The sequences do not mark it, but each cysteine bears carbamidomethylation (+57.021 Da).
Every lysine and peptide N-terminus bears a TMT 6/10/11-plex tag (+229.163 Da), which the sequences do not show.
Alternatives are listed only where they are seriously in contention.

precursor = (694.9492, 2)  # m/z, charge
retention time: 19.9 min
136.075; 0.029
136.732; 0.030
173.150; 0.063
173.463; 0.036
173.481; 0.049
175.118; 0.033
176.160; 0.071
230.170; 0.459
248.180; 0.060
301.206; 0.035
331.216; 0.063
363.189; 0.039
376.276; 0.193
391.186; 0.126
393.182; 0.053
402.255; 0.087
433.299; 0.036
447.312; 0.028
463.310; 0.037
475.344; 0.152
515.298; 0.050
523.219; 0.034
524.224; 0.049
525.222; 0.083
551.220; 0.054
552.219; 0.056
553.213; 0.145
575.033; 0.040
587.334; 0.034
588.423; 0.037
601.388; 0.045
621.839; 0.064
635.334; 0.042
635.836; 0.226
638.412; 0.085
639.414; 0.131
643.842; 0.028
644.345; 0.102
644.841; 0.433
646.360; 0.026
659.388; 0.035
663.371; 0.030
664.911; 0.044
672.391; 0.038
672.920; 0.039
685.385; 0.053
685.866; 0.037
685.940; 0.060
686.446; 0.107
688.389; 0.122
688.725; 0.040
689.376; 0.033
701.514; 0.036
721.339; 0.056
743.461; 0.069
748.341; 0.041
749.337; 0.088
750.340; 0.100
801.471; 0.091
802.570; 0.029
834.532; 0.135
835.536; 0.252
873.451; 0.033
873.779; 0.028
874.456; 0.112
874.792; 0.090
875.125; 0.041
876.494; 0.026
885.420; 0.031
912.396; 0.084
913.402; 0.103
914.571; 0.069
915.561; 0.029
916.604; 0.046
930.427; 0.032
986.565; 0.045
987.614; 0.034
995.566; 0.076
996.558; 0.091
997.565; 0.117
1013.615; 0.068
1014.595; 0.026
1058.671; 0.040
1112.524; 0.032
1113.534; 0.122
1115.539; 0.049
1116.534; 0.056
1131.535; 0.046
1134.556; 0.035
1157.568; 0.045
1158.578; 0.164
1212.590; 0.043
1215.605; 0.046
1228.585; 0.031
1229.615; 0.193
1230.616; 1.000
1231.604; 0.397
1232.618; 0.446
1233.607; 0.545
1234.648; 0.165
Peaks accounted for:
376.28 → y1 +K
475.34 → y2 +V
588.42 → y3 +I
701.51 → y4 +I
802.57 → y5 +T
916.60 → y6 +N
1058.67 → y8 +AA
331.22 → b1 +T
402.26 → b2 +A
587.33 → b4 +AN
688.39 → b5 +T
801.47 → b6 +I
1013.62 → b8 +IV
685.94 → precursor-H2O++
686.45 → precursor-NH3++
230.17 → cleaved tag
Leading candidate: TAANTIIVK (confidence 90%)
Formula: C57[13C]8H115N13[15N]2O17 | Mass error: +2.4 ppm | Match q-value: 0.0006 | Specificity: one end was not made by the enzyme

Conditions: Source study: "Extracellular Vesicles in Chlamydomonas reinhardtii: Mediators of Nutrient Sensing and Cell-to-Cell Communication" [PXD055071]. The sample is from Chlamydomonas reinhardtii. Recorded for this sample: material: extracellular vesicles from culture medium. Enzyme: trypsin. Instrument and fragmentation method: Orbitrap Fusion, HCD.